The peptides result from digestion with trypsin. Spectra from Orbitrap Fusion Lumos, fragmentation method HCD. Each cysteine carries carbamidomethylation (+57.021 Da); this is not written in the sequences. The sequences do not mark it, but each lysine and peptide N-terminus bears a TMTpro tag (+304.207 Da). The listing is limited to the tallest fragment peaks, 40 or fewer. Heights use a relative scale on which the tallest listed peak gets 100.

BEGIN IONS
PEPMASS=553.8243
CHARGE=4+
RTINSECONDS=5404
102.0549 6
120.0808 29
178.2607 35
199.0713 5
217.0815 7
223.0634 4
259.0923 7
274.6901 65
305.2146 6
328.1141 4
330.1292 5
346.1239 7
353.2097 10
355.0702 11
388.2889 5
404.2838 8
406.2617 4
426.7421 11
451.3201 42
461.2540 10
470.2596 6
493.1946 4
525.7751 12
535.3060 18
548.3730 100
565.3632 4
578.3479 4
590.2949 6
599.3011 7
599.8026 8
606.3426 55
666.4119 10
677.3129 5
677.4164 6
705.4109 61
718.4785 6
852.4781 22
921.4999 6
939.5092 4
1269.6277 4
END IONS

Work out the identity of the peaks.
m/z 451.32: y1
m/z 548.37: y2
m/z 274.69: y2^2
m/z 718.48: y4
m/z 406.26: b1
m/z 535.31: b2
m/z 606.34: b3
m/z 705.41: b4
m/z 852.48: b5
m/z 939.51: b6
m/z 921.50: b6-H2O
m/z 578.35: a3
m/z 677.42: a4
m/z 199.07: internal-SE-H2O
m/z 217.08: internal-SE
m/z 259.09: internal-EE
m/z 328.11: internal-SEE-H2O
m/z 330.13: internal-EEA
m/z 346.12: internal-SEE
m/z 493.19: internal-FSEE
m/z 102.05: imm. E
m/z 120.08: imm. F
m/z 305.21: cleaved tag

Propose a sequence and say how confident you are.
TEAVFSEEALIGIPK [secure]